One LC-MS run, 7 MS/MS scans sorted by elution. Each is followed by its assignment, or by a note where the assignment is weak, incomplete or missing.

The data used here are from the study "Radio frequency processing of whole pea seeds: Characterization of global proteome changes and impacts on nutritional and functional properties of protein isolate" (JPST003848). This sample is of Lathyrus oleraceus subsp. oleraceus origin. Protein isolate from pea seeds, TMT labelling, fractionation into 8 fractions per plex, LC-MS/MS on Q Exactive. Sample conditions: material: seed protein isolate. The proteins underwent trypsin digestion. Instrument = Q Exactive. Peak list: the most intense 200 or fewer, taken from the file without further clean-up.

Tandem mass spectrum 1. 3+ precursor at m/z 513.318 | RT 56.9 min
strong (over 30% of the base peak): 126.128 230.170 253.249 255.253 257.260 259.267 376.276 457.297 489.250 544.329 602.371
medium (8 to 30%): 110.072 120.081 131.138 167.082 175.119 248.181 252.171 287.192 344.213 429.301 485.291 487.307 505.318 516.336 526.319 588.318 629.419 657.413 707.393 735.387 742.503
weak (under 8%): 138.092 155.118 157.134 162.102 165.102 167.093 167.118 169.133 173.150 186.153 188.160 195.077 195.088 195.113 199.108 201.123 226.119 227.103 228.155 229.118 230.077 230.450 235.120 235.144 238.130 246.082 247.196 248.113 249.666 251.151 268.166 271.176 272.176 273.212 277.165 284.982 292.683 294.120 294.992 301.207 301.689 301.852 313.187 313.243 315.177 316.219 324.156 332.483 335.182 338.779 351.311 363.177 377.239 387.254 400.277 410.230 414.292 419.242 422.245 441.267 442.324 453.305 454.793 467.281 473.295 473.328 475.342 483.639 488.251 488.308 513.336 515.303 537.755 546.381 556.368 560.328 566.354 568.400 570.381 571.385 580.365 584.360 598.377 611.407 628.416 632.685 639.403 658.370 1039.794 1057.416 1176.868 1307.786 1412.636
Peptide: unassigned

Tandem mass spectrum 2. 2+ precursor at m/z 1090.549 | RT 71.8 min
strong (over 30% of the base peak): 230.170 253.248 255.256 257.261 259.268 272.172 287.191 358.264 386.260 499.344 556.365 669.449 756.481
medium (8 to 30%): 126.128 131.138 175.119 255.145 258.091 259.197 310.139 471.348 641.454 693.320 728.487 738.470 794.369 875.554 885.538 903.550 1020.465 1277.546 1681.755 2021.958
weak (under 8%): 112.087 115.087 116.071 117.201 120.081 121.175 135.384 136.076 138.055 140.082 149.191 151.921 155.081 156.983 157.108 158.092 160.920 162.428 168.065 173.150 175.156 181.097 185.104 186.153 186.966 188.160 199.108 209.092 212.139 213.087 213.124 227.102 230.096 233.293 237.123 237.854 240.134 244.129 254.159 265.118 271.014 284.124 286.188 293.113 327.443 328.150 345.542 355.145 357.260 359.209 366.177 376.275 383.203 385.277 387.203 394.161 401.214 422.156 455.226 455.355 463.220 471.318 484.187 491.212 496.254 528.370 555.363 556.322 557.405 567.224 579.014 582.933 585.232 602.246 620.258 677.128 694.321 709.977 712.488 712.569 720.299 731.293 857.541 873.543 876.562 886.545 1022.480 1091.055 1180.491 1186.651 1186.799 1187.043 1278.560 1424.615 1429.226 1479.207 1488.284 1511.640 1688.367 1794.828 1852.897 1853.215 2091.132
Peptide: [+229.1629]-GVLGLSFPGCPETYEEPR
Chance of being right: 90%
Ions assigned: 112.087 -> immonium R-17, 120.081 -> immonium F, 126.128 -> reporter, 131.138 -> reporter, 136.076 -> immonium Y, 155.081 -> int PG, 157.108 -> y1-18, 158.092 -> y1-17, 175.119 -> y1, 199.108 -> int PE-28, 209.092 -> int PE-18, 227.102 -> int PE, 230.170 -> cleaved tag, 237.123 -> int TY-28, 254.159 -> y2-18, 255.145 -> y2-17, 258.091 -> int PGC, 259.197 -> a1, 265.118 -> int TY, 272.172 -> y2, 287.191 -> b1, 293.113 -> int YE, 310.139 -> int PET-18, 328.150 -> int PET, 355.145 -> int PGCP, 358.264 -> a2, 383.203 -> y3-18, 386.260 -> b2, 394.161 -> int ETY, 401.214 -> y3, 422.156 -> int YEE, 471.348 -> a3, 484.187 -> int PGCPE, 491.212 -> int PETY, 499.344 -> b3, 528.370 -> a4, 556.365 -> b4, 585.232 -> int PGCPET, 620.258 -> int PETYE, 641.454 -> a5, 669.449 -> b5, 693.320 -> y5, 694.321 -> y5 isotope, 728.487 -> a6, 738.470 -> b6-18, 756.481 -> b6, 794.369 -> y6, 875.554 -> a7, 876.562 -> a7 isotope, 885.538 -> b7-18, 886.545 -> b7-18 isotope, 903.550 -> b7, 1020.465 -> y8, 1180.491 -> y10, 1277.546 -> y11, 1278.560 -> y11 isotope, 1424.615 -> y12, 1511.640 -> y13, 1681.755 -> y15, 1794.828 -> y16

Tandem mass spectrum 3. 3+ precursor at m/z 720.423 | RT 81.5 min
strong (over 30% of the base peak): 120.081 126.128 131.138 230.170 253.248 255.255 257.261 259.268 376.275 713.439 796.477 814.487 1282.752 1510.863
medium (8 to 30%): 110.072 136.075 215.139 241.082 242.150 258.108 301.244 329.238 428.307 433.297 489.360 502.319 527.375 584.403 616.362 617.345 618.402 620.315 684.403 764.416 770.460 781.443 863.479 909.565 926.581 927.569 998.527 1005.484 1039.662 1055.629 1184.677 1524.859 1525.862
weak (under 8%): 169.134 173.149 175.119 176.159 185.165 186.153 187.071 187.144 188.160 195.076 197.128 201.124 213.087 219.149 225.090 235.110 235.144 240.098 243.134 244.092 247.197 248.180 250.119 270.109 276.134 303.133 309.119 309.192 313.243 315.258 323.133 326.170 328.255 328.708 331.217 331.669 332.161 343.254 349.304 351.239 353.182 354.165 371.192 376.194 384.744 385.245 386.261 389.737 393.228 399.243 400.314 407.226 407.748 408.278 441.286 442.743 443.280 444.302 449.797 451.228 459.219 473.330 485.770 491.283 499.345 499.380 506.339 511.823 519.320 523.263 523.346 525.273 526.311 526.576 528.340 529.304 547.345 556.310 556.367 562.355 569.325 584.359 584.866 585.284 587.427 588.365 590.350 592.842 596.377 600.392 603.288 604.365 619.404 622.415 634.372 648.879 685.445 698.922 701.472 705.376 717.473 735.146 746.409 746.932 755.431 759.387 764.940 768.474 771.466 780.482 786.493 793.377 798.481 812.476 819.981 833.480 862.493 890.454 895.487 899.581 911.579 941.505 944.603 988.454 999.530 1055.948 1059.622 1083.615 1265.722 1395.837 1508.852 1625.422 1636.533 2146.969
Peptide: unassigned

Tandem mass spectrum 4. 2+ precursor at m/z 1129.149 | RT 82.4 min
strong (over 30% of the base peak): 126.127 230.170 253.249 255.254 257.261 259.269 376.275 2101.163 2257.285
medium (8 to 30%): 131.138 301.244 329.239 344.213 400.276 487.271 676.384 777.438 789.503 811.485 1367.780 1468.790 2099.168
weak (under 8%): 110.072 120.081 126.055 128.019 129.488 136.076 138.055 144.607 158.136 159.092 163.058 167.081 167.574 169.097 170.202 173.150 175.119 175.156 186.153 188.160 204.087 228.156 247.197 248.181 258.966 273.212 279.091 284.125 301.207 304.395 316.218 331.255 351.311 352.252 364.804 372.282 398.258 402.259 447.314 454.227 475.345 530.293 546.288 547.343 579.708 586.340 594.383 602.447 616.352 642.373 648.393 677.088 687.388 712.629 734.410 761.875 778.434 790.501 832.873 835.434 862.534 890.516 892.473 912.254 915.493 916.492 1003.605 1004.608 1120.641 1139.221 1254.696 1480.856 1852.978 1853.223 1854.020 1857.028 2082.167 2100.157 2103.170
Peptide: (tmt)-VAFETIILAGSDGGSIVK(tmt) and a sodium ion in place of a proton (+21.982 Da), position not fixed by the fragments
Chance of being right: 90%
Ions assigned: 120.081 -> immonium F, 126.127 -> reporter, 131.138 -> reporter, 230.170 -> cleaved tag, 301.244 -> a1, 329.239 -> b1, 372.282 -> a2, 376.275 -> y1, 400.276 -> b2, 475.345 -> y2, 547.343 -> b3, 648.393 -> a4, 676.384 -> b4, 777.438 -> b5, 789.503 -> y6, 790.501 -> y6 isotope, 890.516 -> b6, 1003.605 -> b7, 1004.608 -> b7 isotope, 1120.641 -> precursor-17(2+), 1254.696 -> y11, 1367.780 -> y12, 1468.790 -> b12, 1480.856 -> y13, 2257.285 -> precursor

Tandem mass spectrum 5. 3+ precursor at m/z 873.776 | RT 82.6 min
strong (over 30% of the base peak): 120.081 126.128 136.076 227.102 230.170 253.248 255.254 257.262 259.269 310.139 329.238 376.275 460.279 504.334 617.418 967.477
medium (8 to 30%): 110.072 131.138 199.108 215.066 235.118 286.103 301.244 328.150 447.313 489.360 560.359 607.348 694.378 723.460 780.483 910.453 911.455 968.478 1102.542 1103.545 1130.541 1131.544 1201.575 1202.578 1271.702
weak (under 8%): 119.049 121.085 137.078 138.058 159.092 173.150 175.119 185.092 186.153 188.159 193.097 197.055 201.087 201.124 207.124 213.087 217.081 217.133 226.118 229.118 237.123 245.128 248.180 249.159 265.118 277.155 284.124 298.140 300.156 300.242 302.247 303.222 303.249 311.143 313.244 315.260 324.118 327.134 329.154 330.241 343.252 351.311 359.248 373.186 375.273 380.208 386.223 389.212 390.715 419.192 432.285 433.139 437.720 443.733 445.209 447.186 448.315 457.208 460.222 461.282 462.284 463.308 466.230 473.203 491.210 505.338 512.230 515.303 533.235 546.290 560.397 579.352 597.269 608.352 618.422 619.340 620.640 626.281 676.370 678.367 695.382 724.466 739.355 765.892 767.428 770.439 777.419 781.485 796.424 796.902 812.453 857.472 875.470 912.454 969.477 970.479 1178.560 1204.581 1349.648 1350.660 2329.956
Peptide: (tmt)-VMFSTDGYAFPETYYLGAK(tmt) via the M+1 peak
Chance of being right: 99%
Mods: a TMT 6/10/11-plex tag on the N-terminus and a TMT 6/10/11-plex tag on K19
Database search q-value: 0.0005
Ions assigned: 120.081 -> immonium F, 121.085 -> immonium F isotope, 126.128 -> reporter, 131.138 -> reporter, 136.076 -> immonium Y, 137.078 -> immonium Y isotope, 199.108 -> int PE-28, 217.081 -> int TD, 217.133 -> int FP-28, 227.102 -> int PE, 230.170 -> cleaved tag, 237.123 -> int TY-28, 245.128 -> int FP, 249.159 -> int YL-28, 265.118 -> int TY, 277.155 -> int YL, 301.244 -> a1, 302.247 -> a1 isotope, 310.139 -> int PET-18, 311.143 -> int PET-18 isotope, 327.134 -> int YY, 328.150 -> int PET, 329.154 -> int PET isotope, 329.238 -> b1, 330.241 -> b1 isotope, 359.248 -> y1-17, 376.275 -> y1, 432.285 -> a2, 445.209 -> int AFPE, 447.313 -> y2, 448.315 -> y2 isotope, 460.279 -> b2, 461.282 -> b2 isotope, 462.284 -> b2 2nd isotope, 491.210 -> int PETY, 504.334 -> y3, 505.338 -> y3 isotope, 579.352 -> a3, 607.348 -> b3, 608.352 -> b3 isotope, 617.418 -> y4, 618.422 -> y4 isotope, 676.370 -> b4-18, 694.378 -> b4, 695.382 -> b4 isotope, 777.419 -> b5-18, 780.483 -> y5, 781.485 -> y5 isotope, 910.453 -> b6, 911.455 -> b6 isotope, 912.454 -> b6 2nd isotope, 967.477 -> b7, 968.478 -> b7 isotope, 969.477 -> b7 2nd isotope, 970.479 -> b7 3rd isotope, 1102.542 -> a8, 1103.545 -> a8 isotope, 1130.541 -> b8, 1131.544 -> b8 isotope, 1201.575 -> b9, 1202.578 -> b9 isotope

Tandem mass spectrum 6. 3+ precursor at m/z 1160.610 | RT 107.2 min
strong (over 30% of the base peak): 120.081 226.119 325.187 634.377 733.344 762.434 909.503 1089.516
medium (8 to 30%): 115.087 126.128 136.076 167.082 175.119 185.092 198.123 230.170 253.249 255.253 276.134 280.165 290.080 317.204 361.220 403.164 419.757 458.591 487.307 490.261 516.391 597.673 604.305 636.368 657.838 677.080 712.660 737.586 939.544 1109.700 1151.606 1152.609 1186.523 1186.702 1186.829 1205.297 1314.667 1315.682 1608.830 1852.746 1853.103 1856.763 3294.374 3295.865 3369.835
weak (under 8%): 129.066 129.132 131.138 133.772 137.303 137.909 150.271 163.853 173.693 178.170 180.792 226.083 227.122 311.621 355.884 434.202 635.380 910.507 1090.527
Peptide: (tmt)-SLGFQFQNYLPQVLPSILDGLADENESVR via the M+1 peak
Chance of being right: 90%
Mods: a TMT 6/10/11-plex tag on the N-terminus
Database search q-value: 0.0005
Ions assigned: 120.081 -> immonium F, 126.128 -> reporter, 129.132 -> reporter, 131.138 -> reporter, 136.076 -> immonium Y, 175.119 -> y1, 230.170 -> cleaved tag, 317.204 -> b1, 325.187 -> int PQV, 361.220 -> y3, 487.307 -> b3, 490.261 -> y4, 604.305 -> y5, 634.377 -> b4, 635.380 -> b4 isotope, 733.344 -> y6, 762.434 -> b5, 909.503 -> b6, 910.507 -> b6 isotope, 1089.516 -> y10, 1090.527 -> y10 isotope, 1151.606 -> b8, 1152.609 -> b8 isotope, 1186.523 -> y11-18, 1314.667 -> b9

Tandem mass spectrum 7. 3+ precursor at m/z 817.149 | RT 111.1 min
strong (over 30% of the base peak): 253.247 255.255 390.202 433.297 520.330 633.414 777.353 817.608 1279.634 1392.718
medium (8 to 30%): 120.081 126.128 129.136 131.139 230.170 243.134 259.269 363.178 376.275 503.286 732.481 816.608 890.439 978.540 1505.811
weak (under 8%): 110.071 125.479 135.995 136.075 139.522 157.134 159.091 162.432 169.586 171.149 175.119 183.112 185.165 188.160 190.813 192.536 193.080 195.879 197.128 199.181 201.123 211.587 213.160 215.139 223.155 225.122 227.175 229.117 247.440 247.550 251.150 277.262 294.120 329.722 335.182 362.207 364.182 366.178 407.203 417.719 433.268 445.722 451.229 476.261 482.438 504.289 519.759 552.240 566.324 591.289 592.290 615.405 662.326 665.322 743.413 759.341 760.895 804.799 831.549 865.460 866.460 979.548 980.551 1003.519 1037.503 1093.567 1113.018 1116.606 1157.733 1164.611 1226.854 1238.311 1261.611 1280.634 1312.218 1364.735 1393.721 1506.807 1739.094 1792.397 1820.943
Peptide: (tmt)-FLPQQTDADFILVVLSGK(tmt)
Chance of being right: 90%
Mods: a TMT 6/10/11-plex tag on the N-terminus and a TMT 6/10/11-plex tag on K18
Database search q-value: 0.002
Peptide ends: one end was not made by the enzyme
Ions assigned: 120.081 -> immonium F, 126.128 -> reporter, 129.136 -> reporter, 131.139 -> reporter, 230.170 -> cleaved tag, 376.275 -> y1, 433.297 -> y2, 520.330 -> y3, 615.405 -> y4-18, 633.414 -> y4, 732.481 -> y5, 831.549 -> y6